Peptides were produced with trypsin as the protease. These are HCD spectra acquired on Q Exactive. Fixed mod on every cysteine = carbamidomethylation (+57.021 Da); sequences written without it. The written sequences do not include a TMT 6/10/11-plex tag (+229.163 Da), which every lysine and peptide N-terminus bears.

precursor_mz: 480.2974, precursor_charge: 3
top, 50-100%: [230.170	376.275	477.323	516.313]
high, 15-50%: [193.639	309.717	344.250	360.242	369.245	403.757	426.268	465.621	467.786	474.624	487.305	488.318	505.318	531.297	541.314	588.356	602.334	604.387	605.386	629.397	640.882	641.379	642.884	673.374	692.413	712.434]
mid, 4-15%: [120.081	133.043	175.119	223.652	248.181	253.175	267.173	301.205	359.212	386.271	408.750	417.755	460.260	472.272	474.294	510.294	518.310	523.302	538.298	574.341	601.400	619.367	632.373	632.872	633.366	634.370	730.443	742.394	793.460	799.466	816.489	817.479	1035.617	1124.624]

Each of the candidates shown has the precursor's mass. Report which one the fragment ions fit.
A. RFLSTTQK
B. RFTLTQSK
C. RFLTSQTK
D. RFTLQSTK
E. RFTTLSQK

C

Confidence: 99%
Interpreted peaks:
- 120.081: F immonium
- 193.639: b1^2+
- 230.170: whole tag
- 267.173: b2^2+
- 376.275: y1
- 386.271: b1
- 408.750: b5-H2O^2+
- 417.755: b5^2+
- 474.294: parent-H2O^3+
- 474.624: parent-NH3^3+
- 477.323: y2
- 516.313: b2-NH3
- 518.310: y7-H2O^2+
- 523.302: b7-H2O^2+
- 588.356: y3-NH3
- 605.386: y3
- 629.397: b3-NH3
- 692.413: y4
- 730.443: b4-NH3
- 793.460: y5
- 816.489: b5-H2O
- 817.479: b5-NH3